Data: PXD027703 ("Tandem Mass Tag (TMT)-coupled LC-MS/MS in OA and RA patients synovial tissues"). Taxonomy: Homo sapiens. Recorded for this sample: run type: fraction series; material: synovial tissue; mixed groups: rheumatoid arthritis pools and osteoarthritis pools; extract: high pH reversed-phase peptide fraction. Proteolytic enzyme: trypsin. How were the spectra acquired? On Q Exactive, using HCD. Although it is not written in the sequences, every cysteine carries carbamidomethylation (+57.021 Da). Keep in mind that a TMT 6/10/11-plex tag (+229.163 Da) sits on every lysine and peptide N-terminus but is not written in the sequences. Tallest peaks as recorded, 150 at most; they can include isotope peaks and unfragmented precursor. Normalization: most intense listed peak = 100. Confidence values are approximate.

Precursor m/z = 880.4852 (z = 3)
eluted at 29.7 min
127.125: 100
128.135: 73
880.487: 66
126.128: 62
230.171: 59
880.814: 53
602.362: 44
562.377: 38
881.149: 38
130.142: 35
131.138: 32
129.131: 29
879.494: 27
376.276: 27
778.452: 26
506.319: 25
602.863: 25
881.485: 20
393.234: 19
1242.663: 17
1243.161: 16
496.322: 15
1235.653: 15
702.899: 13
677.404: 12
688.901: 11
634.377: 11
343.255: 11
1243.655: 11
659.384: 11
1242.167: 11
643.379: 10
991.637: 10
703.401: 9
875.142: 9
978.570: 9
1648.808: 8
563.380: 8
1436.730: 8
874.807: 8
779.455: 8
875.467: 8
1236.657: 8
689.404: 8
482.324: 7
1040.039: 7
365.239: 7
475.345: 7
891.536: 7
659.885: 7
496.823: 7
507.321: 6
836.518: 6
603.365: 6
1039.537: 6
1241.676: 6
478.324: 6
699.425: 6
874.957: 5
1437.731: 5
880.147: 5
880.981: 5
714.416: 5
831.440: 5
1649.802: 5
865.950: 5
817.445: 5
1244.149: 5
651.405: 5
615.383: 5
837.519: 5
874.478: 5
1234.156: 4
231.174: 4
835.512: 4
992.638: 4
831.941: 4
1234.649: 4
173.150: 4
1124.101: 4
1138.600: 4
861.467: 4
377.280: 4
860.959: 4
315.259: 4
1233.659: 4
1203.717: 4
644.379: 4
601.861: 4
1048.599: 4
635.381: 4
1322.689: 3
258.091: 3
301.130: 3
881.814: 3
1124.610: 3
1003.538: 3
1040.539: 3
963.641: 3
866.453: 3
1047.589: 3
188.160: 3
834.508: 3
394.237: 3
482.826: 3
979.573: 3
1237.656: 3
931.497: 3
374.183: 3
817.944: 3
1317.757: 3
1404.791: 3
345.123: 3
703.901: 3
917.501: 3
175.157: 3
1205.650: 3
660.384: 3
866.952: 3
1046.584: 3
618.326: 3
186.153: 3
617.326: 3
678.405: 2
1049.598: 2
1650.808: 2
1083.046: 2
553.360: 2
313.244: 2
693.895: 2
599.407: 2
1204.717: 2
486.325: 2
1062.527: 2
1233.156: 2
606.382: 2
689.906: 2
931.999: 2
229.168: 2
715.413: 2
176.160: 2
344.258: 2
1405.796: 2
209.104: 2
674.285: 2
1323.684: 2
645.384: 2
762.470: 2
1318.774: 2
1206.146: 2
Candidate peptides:
- YIQKPDNSPCSITDSVK (0.99)
Elemental formula: C107[13C]12H194N25[15N]3O36S | Theoretical neutral mass: 2638.4245 Da | Precursor mass error: +3.5 ppm | Matched intensity: 79% | Bonds covered: 15 of 16 | Protein: Target of Nesh-SH3 (ABI3BP, Q7Z7G0) | Protein positions: 798-814
Interpreted peaks:
reporter: 126.128
reporter: 127.125
reporter: 128.135
reporter: 129.131
reporter: 130.142
reporter: 131.138
whole tag: 230.171
whole tag 13C: 231.174
internal PC: 258.091
internal SPC: 345.123
a1: 365.239
y1: 376.276
y1 13C: 377.280
b1: 393.234
b1 13C: 394.237
y2: 475.345
a2: 478.324
internal QK: 486.325
b4++: 496.322
b4++ 13C: 496.823
b2: 506.319
b2 13C: 507.321
y3: 562.377
y3 13C: 563.380
internal IQK: 599.407
b6++: 602.362
b6++ 13C: 602.863
b6++ 13C2: 603.365
a3: 606.382
y9++: 618.326
b3: 634.377
b3 13C: 635.381
b7++: 659.384
b7++ 13C: 659.885
b7++ 13C2: 660.384
internal PCSITD: 674.285
y4: 677.404
y4 13C: 678.405
b8-H2O++: 693.895
b8++: 702.899
b8++ 13C: 703.401
b8++ 13C2: 703.901
y5: 778.452
y5 13C: 779.455
b10++: 831.440
b10++ 13C: 831.941
b11-H2O++: 865.950
b11-H2O++ 13C: 866.453
b11-H2O++ 13C2: 866.952
precursor-H2O+++: 874.478
precursor-NH3+++: 874.807
b11++: 874.957
precursor-NH3+++ 13C: 875.142
precursor+++: 880.487
precursor+++ 13C: 880.814
precursor+++ 13C2: 881.149
precursor+++ 13C3: 881.485
y6: 891.536
b12++: 931.497
b12++ 13C: 931.999
a4: 963.641
y7: 978.570
y7 13C: 979.573
b4: 991.637
b4 13C: 992.638
y14++: 1003.538
b14++: 1039.537
b14++ 13C: 1040.039
b14++ 13C2: 1040.539
b15++: 1083.046
y16++: 1124.101
y16++ 13C: 1124.610
y8: 1138.600
b6: 1203.717
b6 13C: 1204.717
y9: 1235.653
y9 13C: 1236.657
y9 13C2: 1237.656
b7: 1317.757
y10: 1322.689
y10 13C: 1323.684
b8: 1404.791
b8 13C: 1405.796
y11: 1436.730
y11 13C: 1437.731
y13: 1648.808
y13 13C: 1649.802
y13 13C2: 1650.808